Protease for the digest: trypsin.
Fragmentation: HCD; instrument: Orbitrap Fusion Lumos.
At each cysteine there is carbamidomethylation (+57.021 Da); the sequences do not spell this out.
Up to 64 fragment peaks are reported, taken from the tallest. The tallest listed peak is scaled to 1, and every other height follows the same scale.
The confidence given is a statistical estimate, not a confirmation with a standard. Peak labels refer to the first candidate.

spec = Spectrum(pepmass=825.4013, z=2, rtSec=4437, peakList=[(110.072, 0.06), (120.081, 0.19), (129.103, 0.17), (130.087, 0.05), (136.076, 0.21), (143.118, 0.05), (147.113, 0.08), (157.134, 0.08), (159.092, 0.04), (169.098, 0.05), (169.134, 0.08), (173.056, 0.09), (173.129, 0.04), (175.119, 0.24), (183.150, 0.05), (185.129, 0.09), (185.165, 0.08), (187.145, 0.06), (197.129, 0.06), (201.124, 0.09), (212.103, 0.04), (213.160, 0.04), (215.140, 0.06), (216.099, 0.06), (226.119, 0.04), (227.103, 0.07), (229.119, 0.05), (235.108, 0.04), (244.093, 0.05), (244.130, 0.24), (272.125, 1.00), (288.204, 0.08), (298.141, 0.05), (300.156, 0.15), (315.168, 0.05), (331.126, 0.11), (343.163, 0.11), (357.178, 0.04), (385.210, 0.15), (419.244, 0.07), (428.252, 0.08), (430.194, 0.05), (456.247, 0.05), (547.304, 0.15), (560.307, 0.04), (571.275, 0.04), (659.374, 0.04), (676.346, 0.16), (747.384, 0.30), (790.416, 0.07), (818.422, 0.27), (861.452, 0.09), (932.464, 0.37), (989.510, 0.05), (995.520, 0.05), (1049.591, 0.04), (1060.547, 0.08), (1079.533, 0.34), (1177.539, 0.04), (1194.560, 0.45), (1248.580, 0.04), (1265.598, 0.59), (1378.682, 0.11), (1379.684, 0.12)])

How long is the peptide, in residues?
15 amino acid residues.

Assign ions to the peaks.
imm(F)	120.08
int IA-CO	157.13
b2	173.06
y1	175.12
int IA	185.13
int VI-CO	185.17
int VI	213.16
a3	244.13
b3	272.13
y2	288.20
int IAD	300.16
b4	385.21
y3	419.24
a5	428.25
b5	456.25
y4	547.30
b6	571.28
y5	676.35
y6	747.38
y7	818.42
y8	932.46
y9	1079.53
y10-NH3	1177.54
y10	1194.56
y11-NH3	1248.58
y11	1265.60
y12	1378.68
y12 iso1	1379.68

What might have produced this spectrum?
DGVIADFNAAEQMIR (firm, 99%)